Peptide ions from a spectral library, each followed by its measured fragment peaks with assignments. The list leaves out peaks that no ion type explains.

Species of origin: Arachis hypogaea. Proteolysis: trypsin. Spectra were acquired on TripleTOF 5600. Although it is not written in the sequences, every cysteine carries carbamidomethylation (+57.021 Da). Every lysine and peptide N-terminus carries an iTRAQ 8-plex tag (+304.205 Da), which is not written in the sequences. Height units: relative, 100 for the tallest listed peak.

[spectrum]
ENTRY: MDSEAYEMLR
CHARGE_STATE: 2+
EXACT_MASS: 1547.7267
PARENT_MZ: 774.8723
136.075,2 (imm. Y);158.094,1 (y1-17);175.118,4 (y1);271.178,2 (y2-17);
305.210,3 (whole tag);402.219,1 (y3-17);419.244,2 (y3);436.251,3 (b1);
551.287,6 (b2);767.361,1 (b4);782.392,3 (y6);838.402,2 (b5);
998.450,8 (y8);1001.445,2 (b6);1113.482,4 (y9);1130.513,2 (b7);
1548.738,100 (precursor)
Confidence in the match: firm, 99%